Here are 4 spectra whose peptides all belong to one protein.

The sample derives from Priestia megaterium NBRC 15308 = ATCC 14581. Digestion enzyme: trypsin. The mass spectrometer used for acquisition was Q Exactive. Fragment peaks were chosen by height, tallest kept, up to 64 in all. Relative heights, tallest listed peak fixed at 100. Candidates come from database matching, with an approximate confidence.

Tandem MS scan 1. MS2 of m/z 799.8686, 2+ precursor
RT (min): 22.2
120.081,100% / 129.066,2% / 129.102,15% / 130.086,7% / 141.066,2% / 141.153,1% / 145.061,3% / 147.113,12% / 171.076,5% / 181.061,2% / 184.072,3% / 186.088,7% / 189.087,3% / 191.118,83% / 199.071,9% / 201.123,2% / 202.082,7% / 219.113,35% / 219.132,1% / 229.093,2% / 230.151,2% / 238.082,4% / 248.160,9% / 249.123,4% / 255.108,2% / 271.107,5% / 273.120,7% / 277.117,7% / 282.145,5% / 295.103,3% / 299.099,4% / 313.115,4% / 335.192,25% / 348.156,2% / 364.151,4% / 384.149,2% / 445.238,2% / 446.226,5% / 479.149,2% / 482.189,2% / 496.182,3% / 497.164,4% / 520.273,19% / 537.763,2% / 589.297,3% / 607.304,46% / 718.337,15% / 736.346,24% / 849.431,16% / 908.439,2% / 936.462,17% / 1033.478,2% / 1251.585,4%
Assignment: AFESNNSLESGQSTK
ID confidence: confident
Peak labels: 120.081 -> immonium F; 191.118 -> a2; 607.304 -> y6; 219.113 -> b2; 335.192 -> y3; 736.346 -> y7; 520.273 -> y5; 936.462 -> y9; 849.431 -> y8; 718.337 -> y7-H2O; 129.102 -> y1-H2O; 147.113 -> y1; 248.160 -> y2; 273.120 -> internal SGQ; 186.088 -> internal GQ; 277.117 -> internal FE; 202.082 -> internal SN; 130.086 -> y1-NH3; 446.226 -> y4-NH3; 171.076 -> internal ST-H2O; 249.123 -> internal FE-CO; 364.151 -> internal FES; 1251.585 -> y12; 145.061 -> internal SG; 589.297 -> y6-H2O; 184.072 -> internal SN-H2O; 189.087 -> internal ST; 255.108 -> internal SGQ-H2O; 201.123 -> internal SL; 348.156 -> b3; 1033.478 -> y10-NH3; 229.093 -> internal NN; 445.238 -> y4-H2O; 230.151 -> y2-H2O

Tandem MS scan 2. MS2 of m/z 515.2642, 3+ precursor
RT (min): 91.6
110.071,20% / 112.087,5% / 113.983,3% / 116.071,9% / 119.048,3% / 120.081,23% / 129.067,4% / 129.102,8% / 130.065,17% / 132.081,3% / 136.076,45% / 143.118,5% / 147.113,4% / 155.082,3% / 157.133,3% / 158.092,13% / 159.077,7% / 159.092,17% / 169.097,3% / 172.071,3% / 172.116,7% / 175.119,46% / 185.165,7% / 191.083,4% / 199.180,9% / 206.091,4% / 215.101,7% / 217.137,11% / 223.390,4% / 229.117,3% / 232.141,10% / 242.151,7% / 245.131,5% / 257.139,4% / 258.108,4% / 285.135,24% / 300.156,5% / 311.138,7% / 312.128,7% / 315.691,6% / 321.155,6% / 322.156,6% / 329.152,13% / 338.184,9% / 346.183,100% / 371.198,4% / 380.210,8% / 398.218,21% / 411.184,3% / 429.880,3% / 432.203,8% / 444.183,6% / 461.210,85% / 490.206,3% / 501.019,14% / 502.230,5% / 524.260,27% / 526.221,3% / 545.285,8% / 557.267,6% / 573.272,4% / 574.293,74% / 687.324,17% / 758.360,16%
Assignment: IFHFLQAYWYR
ID confidence: confident
Peak labels: 175.119 -> y1; 136.076 -> immonium Y; 524.260 -> y3; 120.081 -> immonium F; 398.218 -> b3; 110.071 -> immonium H; 687.324 -> y4; 159.092 -> immonium W; 758.360 -> y5; 158.092 -> y1-NH3; 338.184 -> y2; 545.285 -> b4; 432.203 -> internal FHF; 380.210 -> b3-H2O; 321.155 -> y2-NH3; 112.087 -> immonium R-NH3

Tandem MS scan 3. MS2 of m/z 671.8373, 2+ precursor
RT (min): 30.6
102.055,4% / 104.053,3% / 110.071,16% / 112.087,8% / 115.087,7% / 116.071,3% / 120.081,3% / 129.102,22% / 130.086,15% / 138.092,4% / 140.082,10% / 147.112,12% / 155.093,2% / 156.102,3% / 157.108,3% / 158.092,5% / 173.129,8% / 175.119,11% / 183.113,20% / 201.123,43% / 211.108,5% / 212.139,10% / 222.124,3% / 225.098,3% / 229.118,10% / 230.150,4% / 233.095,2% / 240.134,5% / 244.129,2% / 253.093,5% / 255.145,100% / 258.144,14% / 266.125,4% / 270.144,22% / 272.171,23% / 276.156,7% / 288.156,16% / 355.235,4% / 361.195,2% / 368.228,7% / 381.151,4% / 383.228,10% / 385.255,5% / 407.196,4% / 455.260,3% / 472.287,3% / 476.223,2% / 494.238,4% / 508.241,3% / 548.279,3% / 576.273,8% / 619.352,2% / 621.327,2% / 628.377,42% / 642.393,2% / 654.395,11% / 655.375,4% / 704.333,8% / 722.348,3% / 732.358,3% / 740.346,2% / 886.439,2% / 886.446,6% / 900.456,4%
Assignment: EVLDHQLTMEK
ID confidence: confident
Peak labels: 201.123 -> a2; 129.102 -> y1-H2O; 110.071 -> immonium H; 130.086 -> y1-NH3; 258.144 -> y2-H2O; 147.112 -> y1; 229.118 -> b2; 576.273 -> b5-H2O; 704.333 -> b6-H2O; 276.156 -> y2; 886.446 -> y7; 211.108 -> b2-H2O; 494.238 -> internal LDHQ; 407.196 -> y3; 102.055 -> a1; 381.151 -> internal DHQ; 508.241 -> y4; 732.358 -> y6-NH3; 722.348 -> b6; 104.053 -> immonium M; 621.327 -> y5

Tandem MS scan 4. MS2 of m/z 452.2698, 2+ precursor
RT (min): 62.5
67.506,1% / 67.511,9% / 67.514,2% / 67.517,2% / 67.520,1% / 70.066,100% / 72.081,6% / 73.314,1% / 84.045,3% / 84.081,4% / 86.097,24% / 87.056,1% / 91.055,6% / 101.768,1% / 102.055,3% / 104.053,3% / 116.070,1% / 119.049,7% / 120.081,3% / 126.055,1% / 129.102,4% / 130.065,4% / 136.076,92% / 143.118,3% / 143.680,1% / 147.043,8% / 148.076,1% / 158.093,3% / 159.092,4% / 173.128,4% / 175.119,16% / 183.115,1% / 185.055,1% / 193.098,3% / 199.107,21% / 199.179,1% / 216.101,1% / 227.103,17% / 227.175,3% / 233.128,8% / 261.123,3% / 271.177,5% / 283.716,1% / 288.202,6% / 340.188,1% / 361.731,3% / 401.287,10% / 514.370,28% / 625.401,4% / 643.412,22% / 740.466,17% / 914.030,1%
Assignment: YPELLLR
ID confidence: confident
Peak labels: 70.066 -> immonium P; 136.076 -> immonium Y; 514.370 -> y4; 86.097 -> immonium L/I; 643.412 -> y5; 199.107 -> internal PE-CO; 227.103 -> internal PE; 740.466 -> y6; 175.119 -> y1; 401.287 -> y3; 233.128 -> a2; 288.202 -> y2; 271.177 -> y2-NH3; 625.401 -> y5-H2O; 84.045 -> immonium E-H2O; 158.093 -> y1-NH3; 227.175 -> internal LL; 261.123 -> b2; 102.055 -> immonium E; 361.731 -> y6-H2O²⁺; 340.188 -> internal PEL; 199.179 -> internal LL-CO

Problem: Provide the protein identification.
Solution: Glycosyl transferase 2 family protein (BG04_3423, A0A0B6AFB4).

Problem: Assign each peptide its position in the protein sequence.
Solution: YPELLLR (138-144), EVLDHQLTMEK (198-208), AFESNNSLESGQSTK (209-223), IFHFLQAYWYR (267-277).

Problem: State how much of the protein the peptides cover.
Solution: Covered residues: 44/302 (15%).